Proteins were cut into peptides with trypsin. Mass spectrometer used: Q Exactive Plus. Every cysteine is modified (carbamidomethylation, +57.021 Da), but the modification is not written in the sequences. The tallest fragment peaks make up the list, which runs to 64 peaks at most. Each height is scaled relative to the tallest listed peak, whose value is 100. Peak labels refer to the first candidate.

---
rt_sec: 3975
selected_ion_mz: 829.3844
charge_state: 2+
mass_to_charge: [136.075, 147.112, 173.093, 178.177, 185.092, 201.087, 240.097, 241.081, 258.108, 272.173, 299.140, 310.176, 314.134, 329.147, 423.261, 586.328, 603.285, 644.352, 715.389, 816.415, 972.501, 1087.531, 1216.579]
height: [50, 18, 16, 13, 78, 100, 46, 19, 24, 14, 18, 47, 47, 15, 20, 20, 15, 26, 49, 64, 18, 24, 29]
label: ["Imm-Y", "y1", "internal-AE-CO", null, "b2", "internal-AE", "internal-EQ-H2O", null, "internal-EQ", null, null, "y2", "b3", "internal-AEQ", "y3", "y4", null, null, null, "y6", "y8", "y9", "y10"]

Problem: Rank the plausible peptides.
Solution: (+42.01)-AAEQEDGVTEYLYK
Chance of being right: 99%
Could also be: -

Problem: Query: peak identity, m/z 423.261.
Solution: The annotation at m/z 423.261 is y3, which stands for the last 3 residues (LYK), charge 1+.

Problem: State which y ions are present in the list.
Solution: y1, y2, y3, y4, y6, y8, y9 and y10.